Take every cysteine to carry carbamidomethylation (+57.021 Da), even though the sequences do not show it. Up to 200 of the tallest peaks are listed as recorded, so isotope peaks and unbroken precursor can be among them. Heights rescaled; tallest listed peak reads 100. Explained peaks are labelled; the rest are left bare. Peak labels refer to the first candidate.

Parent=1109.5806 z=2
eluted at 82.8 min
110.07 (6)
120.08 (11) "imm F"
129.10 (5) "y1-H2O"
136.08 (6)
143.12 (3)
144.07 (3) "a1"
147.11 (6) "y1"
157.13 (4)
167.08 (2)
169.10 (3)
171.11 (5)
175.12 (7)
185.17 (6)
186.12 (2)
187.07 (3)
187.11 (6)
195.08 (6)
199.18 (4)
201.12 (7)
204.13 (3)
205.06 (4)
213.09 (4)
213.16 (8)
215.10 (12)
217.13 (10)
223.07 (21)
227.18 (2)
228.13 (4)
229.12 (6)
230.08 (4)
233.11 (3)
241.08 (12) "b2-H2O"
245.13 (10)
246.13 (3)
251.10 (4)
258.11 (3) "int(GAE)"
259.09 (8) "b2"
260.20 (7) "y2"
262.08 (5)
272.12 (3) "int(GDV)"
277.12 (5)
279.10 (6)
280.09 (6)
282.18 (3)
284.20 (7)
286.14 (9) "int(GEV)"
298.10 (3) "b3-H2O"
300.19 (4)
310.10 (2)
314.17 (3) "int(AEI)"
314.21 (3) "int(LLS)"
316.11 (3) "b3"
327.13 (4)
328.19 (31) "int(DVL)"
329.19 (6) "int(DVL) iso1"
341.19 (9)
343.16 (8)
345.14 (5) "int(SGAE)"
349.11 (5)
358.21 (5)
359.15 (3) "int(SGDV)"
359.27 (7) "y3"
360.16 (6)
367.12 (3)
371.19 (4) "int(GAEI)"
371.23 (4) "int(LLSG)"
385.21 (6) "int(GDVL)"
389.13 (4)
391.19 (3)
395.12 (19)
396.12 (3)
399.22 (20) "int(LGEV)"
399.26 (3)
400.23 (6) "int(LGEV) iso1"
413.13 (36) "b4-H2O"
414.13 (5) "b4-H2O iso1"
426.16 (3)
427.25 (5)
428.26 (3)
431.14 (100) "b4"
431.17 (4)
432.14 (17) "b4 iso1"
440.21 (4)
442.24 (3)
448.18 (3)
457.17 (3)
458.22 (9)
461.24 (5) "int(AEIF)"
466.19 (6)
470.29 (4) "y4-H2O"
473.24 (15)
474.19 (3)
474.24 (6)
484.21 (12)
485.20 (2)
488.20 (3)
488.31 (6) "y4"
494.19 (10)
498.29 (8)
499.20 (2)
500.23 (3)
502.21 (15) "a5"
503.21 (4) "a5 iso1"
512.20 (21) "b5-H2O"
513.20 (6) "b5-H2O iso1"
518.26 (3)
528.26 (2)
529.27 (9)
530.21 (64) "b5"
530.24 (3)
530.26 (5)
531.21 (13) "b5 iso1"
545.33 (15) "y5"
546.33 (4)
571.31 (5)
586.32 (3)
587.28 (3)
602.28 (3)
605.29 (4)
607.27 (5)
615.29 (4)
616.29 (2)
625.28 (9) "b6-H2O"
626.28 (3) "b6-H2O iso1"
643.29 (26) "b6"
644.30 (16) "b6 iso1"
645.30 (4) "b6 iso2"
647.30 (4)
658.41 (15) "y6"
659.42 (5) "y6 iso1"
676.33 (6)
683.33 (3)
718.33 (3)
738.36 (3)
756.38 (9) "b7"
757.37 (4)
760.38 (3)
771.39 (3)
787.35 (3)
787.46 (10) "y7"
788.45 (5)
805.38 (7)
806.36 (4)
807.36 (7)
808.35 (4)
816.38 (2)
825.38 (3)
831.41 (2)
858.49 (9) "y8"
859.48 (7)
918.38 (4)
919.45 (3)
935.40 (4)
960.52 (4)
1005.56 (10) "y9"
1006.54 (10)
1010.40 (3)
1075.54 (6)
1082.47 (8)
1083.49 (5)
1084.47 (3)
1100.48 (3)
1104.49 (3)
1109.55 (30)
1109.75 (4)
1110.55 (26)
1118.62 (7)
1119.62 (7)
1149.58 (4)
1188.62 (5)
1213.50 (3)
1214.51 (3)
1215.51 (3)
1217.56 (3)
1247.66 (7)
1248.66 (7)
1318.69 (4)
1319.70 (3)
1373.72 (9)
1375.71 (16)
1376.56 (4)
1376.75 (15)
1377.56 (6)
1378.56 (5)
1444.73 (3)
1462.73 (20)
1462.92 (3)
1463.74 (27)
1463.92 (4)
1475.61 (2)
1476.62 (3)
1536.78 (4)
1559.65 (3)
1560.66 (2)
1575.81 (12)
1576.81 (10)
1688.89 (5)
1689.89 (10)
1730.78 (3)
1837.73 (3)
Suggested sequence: [+42.0106]-ESGDVLLSGAEIFAELGEVIK
Estimated confidence: 99%
Chemical formula: C99H160N22O35
Calculated mass: 2217.1416 Da
Mass error: +2.3 ppm
Intensity explained: 41%
Bonds covered: 15 of 20
Observed mass: 2217.147 Da

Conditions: The sample analysed here came from Homo sapiens. Experimental condition: clinical group: histologically normal; time: adult; material: retina; extract: SDS-PAGE gel protein fractionation; method: gel fractionation, LTQ Orbitrap Elite; fraction: 16. The enzyme used for digestion was trypsin. Note that fragmentation was by HCD.